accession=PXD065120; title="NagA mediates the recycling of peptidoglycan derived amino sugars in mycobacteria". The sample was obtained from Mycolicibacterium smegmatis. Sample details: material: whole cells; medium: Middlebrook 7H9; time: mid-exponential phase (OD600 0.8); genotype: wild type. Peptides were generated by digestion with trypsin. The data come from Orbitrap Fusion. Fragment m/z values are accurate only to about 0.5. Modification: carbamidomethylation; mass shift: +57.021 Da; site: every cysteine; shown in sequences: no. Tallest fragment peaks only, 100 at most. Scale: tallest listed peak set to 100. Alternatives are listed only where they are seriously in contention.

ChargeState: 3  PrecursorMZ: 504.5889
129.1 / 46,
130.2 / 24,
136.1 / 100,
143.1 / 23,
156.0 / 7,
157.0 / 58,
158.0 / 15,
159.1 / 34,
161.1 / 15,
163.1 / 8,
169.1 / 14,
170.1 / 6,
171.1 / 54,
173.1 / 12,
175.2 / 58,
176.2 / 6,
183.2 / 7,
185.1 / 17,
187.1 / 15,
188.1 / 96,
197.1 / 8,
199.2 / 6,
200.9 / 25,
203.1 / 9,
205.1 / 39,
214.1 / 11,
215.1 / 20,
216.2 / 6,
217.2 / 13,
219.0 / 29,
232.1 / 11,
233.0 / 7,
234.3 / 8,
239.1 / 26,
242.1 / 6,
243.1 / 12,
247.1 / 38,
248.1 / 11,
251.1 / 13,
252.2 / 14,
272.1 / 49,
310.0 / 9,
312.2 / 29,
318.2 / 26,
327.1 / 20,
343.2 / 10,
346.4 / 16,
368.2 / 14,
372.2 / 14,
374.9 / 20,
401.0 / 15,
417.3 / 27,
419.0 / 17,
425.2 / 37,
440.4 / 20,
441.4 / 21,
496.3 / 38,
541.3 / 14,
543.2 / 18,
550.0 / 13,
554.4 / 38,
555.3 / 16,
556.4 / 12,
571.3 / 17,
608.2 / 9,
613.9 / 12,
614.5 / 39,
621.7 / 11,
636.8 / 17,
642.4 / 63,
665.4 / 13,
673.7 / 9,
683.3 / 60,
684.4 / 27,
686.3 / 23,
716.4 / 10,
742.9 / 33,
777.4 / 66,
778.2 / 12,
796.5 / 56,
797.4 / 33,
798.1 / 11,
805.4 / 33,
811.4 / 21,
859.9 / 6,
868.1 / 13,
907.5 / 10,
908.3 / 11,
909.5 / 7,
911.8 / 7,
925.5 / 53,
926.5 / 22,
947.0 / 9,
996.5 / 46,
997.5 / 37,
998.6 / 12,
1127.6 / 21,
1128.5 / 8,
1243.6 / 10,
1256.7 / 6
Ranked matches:
  LGVDMAELEELHR	0.99
Formula: C64H106N18O22S; Calculated mass: 1510.7450 Da; Mass error: -0.1 ppm; Share of listed intensity explained: 30%; Bonds covered: 11 of 12; Protein's organism: Mycolicibacterium smegmatis; Neutral mass: 1510.745 Da
Fragment matches: 683.3 [y5], 175.2 [y1], 796.5 [y6], 171.1 [b2], 925.5 [y7], 996.5 [y8], 554.4 [y4], 997.5 [y8 isotope], 425.2 [y3], 797.4 [y6 isotope], 312.2 [y2], 684.4 [y5 isotope], 143.1 [a2], 926.5 [y7 isotope], 1127.6 [y9], 811.4 [b8-H2O], 555.3 [y4 isotope], 252.2 [b3-H2O], 665.4 [y5-H2O], 621.7 [y10++], 716.4 [b7], 1128.5 [y9 isotope], 242.1 [a3]